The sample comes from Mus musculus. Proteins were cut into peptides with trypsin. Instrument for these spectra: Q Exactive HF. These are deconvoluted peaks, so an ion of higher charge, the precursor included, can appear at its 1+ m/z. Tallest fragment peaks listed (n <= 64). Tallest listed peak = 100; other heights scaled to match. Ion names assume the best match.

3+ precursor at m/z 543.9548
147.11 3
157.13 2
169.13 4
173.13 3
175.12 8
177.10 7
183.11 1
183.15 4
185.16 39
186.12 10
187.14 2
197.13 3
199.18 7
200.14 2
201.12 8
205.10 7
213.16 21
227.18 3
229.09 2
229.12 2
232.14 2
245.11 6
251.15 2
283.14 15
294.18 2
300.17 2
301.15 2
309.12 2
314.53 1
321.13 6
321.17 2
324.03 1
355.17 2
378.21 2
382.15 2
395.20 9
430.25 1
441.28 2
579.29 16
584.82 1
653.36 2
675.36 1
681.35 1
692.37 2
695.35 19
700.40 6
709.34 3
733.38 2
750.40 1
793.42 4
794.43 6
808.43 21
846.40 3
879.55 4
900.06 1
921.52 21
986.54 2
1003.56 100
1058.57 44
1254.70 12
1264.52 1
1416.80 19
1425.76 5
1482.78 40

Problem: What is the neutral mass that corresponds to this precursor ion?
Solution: (m/z − 1.00728) × 3 = 1628.843 Da.

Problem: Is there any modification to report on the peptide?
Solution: No reportable modification.

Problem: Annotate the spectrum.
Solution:
* 175.12 = y1
* 177.10 = a2
* 205.10 = b2
* 229.09 = internal-GGN
* 232.14 = y2
* 283.14 = internal-SNV-18
* 301.15 = internal-SNV
* 355.17 = b7(2+)
* 395.20 = y3
* 681.35 = a7
* 695.35 = y6
* 709.34 = b7
* 733.38 = y14-17(2+)
* 808.43 = y7
* 921.52 = y8
* 1058.57 = y9
* 1254.70 = y11
* 1425.76 = y13
* 1482.78 = y14

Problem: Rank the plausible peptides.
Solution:
- FGGNPVHLISNVYGR: 99%

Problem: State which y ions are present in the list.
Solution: y1, y2, y3, y6, y7, y8, y9, y11, y13 and y14.

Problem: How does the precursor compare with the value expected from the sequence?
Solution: Expected m/z 543.9547; deviation +0.2 ppm.

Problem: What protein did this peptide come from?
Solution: TAR DNA-binding protein 43 (Tardbp, Q8BLD4), residues 276 to 290.